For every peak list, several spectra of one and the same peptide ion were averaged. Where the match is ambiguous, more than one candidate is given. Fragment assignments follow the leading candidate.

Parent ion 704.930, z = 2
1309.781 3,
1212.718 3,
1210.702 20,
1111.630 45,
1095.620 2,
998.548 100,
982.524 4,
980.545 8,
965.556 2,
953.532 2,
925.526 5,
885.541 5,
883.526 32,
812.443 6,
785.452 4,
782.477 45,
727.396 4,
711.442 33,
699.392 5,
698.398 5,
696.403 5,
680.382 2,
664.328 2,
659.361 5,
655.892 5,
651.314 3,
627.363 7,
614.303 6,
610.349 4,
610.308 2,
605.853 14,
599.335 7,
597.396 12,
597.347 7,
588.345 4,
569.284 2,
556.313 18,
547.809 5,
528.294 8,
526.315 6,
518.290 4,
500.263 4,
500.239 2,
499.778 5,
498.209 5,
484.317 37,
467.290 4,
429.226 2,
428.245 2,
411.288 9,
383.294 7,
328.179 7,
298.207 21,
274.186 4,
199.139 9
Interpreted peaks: b2 (199.14), y2 (274.19), b3 (298.21), internal-VLN(deam) (328.18), a4 (383.29), b4 (411.29), internal-VLN(deam)T (429.23), y4-17 (467.29), y4 (484.32), y9(2+) (499.78), b5 (526.32), y10-17(2+) (547.81), y10(2+) (556.31), y11-17(2+) (597.35), y5 (597.40), y11(2+) (605.85), b6 (627.36), b7-18 (680.38), p-17(2+) (696.40), b7 (698.40), y6 (711.44), y7 (782.48), b8 (812.44), y8 (883.53), b9 (925.53), y9-18 (980.55), y9 (998.55), y10 (1111.63), y11 (1210.70), y12 (1309.78)
Best candidate: VVVLN(deam)TANLPLVR
Certainty: secure, 99%
PTMs: deamidation on N5; Elemental formula: C64H113N17O18; Theoretical neutral mass: 1407.8450 Da; Matched intensity: 84%; Bond coverage: 10 of 12; Order not shown by the fragments: P10-L11, V12-R13

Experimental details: In terms of species, the sample is from Zea mays. Ion dissociation was performed by CID.